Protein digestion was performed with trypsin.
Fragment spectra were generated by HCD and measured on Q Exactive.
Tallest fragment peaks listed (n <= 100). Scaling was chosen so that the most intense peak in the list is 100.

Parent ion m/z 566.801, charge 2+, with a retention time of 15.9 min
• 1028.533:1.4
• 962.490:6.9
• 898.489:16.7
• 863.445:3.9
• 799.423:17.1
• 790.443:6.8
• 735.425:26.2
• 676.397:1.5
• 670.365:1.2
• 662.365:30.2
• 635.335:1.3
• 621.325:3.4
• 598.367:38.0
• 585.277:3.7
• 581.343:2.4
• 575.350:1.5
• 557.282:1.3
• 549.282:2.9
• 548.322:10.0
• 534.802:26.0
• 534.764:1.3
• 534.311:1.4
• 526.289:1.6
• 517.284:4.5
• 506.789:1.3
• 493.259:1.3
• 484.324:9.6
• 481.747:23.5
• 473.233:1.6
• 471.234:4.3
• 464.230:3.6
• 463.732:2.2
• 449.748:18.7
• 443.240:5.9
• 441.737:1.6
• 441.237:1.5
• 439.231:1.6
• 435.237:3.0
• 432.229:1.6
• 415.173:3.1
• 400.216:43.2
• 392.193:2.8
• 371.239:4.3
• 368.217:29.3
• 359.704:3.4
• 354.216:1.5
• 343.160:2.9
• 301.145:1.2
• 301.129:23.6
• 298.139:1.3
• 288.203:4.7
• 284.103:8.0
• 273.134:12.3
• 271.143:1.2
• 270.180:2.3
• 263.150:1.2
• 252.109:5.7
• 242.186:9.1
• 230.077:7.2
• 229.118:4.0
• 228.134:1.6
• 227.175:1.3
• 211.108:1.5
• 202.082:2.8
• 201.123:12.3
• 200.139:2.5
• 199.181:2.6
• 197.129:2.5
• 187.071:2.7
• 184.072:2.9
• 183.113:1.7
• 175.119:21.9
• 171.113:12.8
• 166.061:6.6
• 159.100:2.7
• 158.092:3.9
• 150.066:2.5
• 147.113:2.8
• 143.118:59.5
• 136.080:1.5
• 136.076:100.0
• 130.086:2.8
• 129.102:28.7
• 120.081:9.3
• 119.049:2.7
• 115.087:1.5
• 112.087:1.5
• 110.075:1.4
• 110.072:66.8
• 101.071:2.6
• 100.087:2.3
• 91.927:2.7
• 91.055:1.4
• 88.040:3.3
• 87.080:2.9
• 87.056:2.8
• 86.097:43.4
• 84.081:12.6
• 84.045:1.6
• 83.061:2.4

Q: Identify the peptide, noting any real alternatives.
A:
#1 GIYHNLM[Oxidation]LR	99%

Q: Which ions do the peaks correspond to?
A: 86.097 immonium L/I; 87.056 immonium N; 110.072 immonium H; 112.087 immonium R-NH3; 136.076 immonium Y; 143.118 a2; 158.092 y1-NH3; 171.113 b2; 175.119 y1; 200.139 int NL-CO; 228.134 int NL; 252.109 int HN; 273.134 int YH-CO; 288.203 y2; 301.129 int YH; 368.217 y6-CH4SO^2+; 371.239 y3-CH4SO; 400.216 y6^2+; 415.173 int YHN; 435.237 y3; 443.240 a4; 449.748 y7-CH4SO^2+; 471.234 b4; 473.233 y7-NH3^2+; 481.747 y7^2+; 484.324 y4-CH4SO; 534.802 precursor-CH4SO^2+; 548.322 y4; 557.282 a5; 585.277 b5; 598.367 y5-CH4SO; 662.365 y5; 735.425 y6-CH4SO; 799.423 y6; 898.489 y7-CH4SO; 962.490 y7

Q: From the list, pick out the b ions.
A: b2, b4 and b5.

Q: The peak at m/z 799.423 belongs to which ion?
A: m/z 799.423 represents y6, namely the last 6 residues (HNLMLR), charge 1+.

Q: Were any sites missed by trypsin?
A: No, none.

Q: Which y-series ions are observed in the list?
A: y1, y2, y3, y4, y5, y6 and y7.